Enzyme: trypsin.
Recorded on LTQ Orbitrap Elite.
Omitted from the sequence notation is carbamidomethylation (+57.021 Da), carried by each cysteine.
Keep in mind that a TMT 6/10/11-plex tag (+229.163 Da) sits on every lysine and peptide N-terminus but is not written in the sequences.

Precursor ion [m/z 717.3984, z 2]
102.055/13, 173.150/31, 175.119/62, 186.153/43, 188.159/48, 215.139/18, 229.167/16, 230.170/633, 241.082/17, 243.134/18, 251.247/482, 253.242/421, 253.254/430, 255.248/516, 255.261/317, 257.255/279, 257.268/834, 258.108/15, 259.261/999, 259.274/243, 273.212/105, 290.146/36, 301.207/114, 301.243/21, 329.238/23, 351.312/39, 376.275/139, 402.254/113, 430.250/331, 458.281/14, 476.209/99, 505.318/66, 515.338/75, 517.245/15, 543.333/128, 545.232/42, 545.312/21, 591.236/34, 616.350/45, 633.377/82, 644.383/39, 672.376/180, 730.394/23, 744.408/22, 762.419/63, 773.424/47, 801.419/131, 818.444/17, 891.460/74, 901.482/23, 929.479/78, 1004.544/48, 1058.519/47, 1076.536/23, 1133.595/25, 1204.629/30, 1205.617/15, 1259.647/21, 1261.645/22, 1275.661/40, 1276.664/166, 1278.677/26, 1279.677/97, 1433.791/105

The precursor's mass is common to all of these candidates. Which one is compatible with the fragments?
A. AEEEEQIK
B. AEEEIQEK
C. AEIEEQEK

Result: C, AEIEEQEK. A count of matched b and y ions gives 6 for A, 10 for B and 14 for C.

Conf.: 0.99
Peak annotations: {"102.06": "immonium E", "230.17": "intact tag", "273.21": "a1", "301.21": "b1", "376.28": "y1", "402.25": "a2", "430.25": "b2", "505.32": "y2", "515.34": "a3", "543.33": "b3", "616.35": "y3-NH3", "633.38": "y3", "644.38": "a4", "672.38": "b4", "744.41": "y4-H2O", "762.42": "y4", "773.42": "a5", "801.42": "b5", "891.46": "y5", "901.48": "a6", "929.48": "b6", "1004.54": "y6", "1058.52": "b7", "1133.60": "y7", "1433.79": "prec"}